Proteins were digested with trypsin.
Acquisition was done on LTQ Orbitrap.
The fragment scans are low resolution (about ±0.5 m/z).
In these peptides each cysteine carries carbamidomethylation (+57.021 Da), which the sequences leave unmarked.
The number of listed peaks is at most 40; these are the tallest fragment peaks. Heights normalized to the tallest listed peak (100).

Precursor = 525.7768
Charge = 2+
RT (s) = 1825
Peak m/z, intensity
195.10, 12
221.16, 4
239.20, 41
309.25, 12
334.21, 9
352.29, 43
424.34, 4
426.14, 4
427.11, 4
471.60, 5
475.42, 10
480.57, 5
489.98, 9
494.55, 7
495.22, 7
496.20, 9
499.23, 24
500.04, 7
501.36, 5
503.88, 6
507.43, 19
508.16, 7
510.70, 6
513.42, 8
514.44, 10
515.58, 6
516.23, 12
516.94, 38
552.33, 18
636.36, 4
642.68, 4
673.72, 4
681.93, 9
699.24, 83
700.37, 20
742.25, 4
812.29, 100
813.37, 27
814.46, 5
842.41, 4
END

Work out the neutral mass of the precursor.
Result 1049.539 Da; calc: (m/z − 1.00728) × 2.

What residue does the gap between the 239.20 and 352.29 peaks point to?
A difference of 113.09 is observed; it matches leucine or isoleucine (L/I), residue mass 113.08.

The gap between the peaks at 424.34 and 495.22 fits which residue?
Taking the difference yields 70.88, in agreement with alanine (A), residue mass 71.04.

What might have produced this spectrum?
THIFGADGAR(+6.02) (prob. 0.99)

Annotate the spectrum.
221.16  b2-H2O
239.20  b2
309.25  y3
334.21  b3-H2O
352.29  b3
424.34  y4
475.42  y9++
495.22  y5
499.23  b4
500.04  b4 isotope
516.94  prec-H2O++
552.33  y6
699.24  y7
700.37  y7 isotope
742.25  b7
812.29  y8
813.37  y8 isotope
842.41  a9

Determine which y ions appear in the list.
y3, y4, y5, y6, y7, y8 and y9.

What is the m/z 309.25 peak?
Identity of m/z 309.25: y3 - the last 3 residues (GAR), charge 1+.

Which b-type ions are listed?
b2, b3, b4 and b7.

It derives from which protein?
Iron-sulfur cluster transfer protein NUBPL (Nubpl, Q9CWD8), residues 251 to 260.